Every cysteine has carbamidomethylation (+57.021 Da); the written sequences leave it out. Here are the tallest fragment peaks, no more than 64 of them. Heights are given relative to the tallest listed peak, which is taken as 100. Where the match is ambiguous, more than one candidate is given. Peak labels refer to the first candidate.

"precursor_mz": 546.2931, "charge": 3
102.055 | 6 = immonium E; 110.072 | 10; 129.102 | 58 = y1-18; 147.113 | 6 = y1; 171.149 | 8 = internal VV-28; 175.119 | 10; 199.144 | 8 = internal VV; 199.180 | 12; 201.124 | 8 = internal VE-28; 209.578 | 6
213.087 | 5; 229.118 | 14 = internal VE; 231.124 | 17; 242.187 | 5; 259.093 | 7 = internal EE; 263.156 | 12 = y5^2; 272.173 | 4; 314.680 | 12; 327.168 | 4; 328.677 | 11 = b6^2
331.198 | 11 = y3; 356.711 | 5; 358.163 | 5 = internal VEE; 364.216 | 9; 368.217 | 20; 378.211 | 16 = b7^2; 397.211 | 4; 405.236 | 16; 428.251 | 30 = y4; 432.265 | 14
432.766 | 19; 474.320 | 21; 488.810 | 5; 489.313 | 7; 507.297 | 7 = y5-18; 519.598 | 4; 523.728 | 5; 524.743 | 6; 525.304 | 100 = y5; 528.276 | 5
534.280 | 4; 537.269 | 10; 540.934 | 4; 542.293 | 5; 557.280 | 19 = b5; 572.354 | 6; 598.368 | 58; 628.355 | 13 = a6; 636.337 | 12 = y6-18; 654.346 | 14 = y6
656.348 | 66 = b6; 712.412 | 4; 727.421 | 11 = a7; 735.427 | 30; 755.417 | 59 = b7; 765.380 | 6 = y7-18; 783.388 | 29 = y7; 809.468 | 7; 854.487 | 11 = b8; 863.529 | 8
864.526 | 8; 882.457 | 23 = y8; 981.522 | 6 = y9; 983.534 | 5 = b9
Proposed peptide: QRQSGVVVEEPPPSK
Est. probability: 98%
Other possibilities: none
Molecular formula: C70H117N21O24; Calculated mass: 1635.8580 Da; Share of listed intensity explained: 61%; Bonds covered: 9 of 14; Protein: Cyclin-dependent kinase 12 (CDK12, Q9NYV4); Residues: 1050-1064; Organism: Homo sapiens

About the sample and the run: The sample was obtained from Homo sapiens. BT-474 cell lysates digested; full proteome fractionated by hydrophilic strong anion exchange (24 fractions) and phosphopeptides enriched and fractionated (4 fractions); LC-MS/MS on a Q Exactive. The sample: material: cultured breast cancer cells. Digestion of the proteins employed trypsin. Method used for fragmentation: HCD.